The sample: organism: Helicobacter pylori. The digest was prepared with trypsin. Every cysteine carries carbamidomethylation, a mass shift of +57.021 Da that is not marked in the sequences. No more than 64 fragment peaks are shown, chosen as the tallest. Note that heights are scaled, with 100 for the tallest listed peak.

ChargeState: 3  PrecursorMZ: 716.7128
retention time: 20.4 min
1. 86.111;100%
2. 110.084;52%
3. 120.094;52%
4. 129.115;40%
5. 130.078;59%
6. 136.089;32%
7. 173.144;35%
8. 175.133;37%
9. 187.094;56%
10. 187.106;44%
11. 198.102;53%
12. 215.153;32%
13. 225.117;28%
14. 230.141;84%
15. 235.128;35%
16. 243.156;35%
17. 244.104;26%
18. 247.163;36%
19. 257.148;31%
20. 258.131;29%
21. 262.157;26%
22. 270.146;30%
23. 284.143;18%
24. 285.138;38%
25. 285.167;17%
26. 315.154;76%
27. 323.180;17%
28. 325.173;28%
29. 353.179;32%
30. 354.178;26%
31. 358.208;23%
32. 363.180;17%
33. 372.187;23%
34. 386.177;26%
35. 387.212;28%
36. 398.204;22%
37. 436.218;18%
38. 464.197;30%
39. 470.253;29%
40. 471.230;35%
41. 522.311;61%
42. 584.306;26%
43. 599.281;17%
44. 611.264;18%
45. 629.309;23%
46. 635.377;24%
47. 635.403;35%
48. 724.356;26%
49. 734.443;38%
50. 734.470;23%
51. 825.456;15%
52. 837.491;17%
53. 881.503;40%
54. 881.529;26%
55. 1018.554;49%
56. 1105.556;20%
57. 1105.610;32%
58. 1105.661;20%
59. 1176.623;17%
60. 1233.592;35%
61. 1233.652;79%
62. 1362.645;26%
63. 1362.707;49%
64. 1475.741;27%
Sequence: AWGAISSLEGASHFVIYLAR
Assignment confidence: 50%
Not ruled out: AWGALSSLEGASHFVIYLAR (confidence 50%)
Mass alone cannot separate the I and L versions.
Fragment annotation for the first candidate: y11+ 1233.652, b3+ 315.154, y4+ 522.311, y12+ 1362.707, y8+ 1018.554, Imm-R 129.115, y6+ 734.443, internal SHFV 471.230, y9+ 1105.610, b2+ 258.131, y13+ 1475.741, b4+ 386.177, y7+ 881.529, y5+ 635.377, y10+ 1176.623, y15++ 825.456